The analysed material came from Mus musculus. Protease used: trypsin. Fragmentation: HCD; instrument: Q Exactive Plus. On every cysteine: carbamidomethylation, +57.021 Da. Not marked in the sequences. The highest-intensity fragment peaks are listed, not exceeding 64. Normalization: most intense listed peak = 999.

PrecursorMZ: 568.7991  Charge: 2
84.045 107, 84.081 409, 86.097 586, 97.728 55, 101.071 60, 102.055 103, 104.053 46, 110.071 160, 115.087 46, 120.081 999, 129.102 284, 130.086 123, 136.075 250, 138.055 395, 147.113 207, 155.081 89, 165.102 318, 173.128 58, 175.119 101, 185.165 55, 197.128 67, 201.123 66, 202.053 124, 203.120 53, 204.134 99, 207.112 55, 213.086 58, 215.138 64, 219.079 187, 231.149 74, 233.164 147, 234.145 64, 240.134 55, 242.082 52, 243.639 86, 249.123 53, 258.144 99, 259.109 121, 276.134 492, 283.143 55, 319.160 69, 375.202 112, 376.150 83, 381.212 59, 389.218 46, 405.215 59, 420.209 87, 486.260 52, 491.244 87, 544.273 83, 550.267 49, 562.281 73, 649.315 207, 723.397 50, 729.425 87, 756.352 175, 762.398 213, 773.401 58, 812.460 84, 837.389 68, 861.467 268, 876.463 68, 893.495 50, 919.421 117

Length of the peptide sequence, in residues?
11 residues in total.

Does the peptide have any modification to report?
None to report.

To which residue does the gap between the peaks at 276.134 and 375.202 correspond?
A difference of 99.068 is observed; it matches valine (V), residue mass 99.068.

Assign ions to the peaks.
y1 +K: 147.113
y2 +G: 204.134
y3 +D: 319.160
y4 +T: 420.209
y5 +A: 491.244
y6 +A: 562.281
y7 +S: 649.315
y8 +L: 762.398
y9 +V: 861.467
b2 +FQ: 276.134
b3 +V: 375.202
y1-H2O: 129.102
y1-NH3: 130.086
y6-H2O: 544.273
y10-H2O 2+: 486.260
b2-NH3: 259.109
LS-CO internal: 173.128
LS internal: 201.123
imm Q-NH3: 84.045
imm K-NH3: 84.081
imm L/I: 86.097
imm Q: 101.071
imm F: 120.081

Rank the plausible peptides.
FQVLSAATDGK (99%)